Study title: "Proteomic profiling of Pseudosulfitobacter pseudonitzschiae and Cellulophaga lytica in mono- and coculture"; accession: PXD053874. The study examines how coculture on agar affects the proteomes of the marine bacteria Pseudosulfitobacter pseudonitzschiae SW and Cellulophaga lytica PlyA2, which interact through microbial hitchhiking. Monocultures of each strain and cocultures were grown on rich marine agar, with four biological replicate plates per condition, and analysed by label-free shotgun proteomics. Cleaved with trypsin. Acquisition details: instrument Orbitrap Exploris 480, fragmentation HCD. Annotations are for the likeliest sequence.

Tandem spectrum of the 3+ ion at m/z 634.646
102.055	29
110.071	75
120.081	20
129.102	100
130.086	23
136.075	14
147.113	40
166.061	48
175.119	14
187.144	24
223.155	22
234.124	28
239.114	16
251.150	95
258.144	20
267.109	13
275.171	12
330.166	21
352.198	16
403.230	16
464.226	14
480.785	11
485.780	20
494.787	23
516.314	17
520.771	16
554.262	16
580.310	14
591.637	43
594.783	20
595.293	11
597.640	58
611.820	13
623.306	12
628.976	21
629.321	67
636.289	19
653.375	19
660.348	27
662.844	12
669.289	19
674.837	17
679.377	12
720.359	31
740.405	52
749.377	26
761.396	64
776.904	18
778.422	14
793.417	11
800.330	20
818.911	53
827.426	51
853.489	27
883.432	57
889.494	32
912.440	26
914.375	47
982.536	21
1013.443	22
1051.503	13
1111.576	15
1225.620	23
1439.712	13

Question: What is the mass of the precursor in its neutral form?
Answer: 1900.916 Da, where the mass equals 3 times (m/z − 1.00728).

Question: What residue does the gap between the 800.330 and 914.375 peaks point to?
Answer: For a gap of 114.045, the match is asparagine (N), with residue mass 114.043.

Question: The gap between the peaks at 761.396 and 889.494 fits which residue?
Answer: That is a gap of 128.098, so it matches lysine (K) (residue mass 128.095).

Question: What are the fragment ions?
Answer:
| m/z | ion |
|---|---|
| 102.055 | immonium E |
| 120.081 | immonium F |
| 129.102 | y1-18 |
| 130.086 | y1-17 |
| 136.075 | immonium Y |
| 147.113 | y1 |
| 258.144 | y2-18 |
| 464.226 | b4 |
| 485.780 | b9-18^2+ |
| 494.787 | b9^2+ |
| 554.262 | y4 |
| 628.976 | precursor-17^3+ |
| 660.348 | b6 |
| 669.289 | y5 |
| 674.837 | b12^2+ |
| 761.396 | b7 |
| 800.330 | y6 |
| 889.494 | b8 |
| 914.375 | y7 |
| 1013.443 | y8 |

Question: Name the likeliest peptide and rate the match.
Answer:
1. GSYRPVTKVNMDMFEK - confident, 99%
Probable co-eluting peptide: LHTIDVNEELSHIQQK [z=3] - b2 251.150, y2 275.171, b3 352.198, y3 403.230, y4 516.314, b5 580.310, y5 653.375, b6 679.377, y6 740.405, b7 793.417, y7 853.489, y8 982.536, b9 1051.503, y9 1111.576, y10 1225.620, y12 1439.712